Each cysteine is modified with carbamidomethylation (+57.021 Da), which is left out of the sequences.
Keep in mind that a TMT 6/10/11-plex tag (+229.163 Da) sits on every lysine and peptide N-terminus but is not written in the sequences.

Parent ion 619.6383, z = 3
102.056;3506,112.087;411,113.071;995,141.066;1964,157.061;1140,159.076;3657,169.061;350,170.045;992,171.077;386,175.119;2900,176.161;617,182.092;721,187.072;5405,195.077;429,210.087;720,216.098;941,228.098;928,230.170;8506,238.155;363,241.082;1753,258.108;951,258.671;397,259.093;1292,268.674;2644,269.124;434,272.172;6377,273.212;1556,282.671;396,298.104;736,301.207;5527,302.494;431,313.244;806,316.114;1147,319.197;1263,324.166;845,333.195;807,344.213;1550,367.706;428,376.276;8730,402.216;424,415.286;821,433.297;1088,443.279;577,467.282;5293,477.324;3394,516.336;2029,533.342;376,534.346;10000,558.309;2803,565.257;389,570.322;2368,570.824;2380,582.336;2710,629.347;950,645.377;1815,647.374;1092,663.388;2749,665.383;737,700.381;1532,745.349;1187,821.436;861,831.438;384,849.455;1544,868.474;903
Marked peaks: 534.346 (y3) | 376.276 (y1) | 230.170 (intact tag) | 301.207 (b1) | 467.282 (b3-H3PO4) | 102.056 (immonium E) | 477.324 (y2) | 663.388 (y4) | 516.336 (y3-H2O) | 645.377 (y4-H2O) | 273.212 (a1) | 849.455 (y6) | 745.349 (b5-H2O) | 316.114 (internal GEE) | 258.108 (internal AGE) | 216.098 (internal SAG) | 665.383 (b5-H3PO4) | 298.104 (internal GEE-H2O) | 258.671 (y3-H2O++) | 565.257 (b3) | 831.438 (y6-H2O)
Suggested sequence: APS(ph)PTSSAGEEGTK [high]
Modifications: phosphorylation on S3; Molecular formula: C69[13C]8H128N17[15N]2O31P; Organism: Homo sapiens

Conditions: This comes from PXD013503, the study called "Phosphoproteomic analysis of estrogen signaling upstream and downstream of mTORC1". This one is from Homo sapiens. The mass spectrometer used for acquisition was Q Exactive.